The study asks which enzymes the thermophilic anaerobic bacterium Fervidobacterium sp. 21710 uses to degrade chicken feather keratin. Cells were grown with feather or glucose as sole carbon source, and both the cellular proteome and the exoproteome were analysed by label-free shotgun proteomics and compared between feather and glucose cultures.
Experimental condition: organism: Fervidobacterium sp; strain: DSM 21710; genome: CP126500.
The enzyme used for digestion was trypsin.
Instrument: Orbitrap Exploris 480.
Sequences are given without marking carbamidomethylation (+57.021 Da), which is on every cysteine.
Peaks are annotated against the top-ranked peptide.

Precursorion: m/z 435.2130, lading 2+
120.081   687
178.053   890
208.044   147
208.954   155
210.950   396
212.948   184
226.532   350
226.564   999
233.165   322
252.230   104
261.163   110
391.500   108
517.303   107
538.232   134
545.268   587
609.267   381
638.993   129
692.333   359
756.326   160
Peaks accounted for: 538.23 is y4 | 609.27 is y5 | 756.33 is y6 | 261.16 is b2 | 545.27 is y5-CH4SO | 692.33 is y6-CH4SO | 233.17 is a2 | 120.08 is imm F
Leading candidate: IFASM[Oxidation]ER (98%)
PTMs: oxidation on M5
Calculated monoisotopic mass: 868.4113 Da
Precursor error: +0.2 ppm
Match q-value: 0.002
Specificity: one end was not made by the enzyme
Stretches of unproven order: S4-R7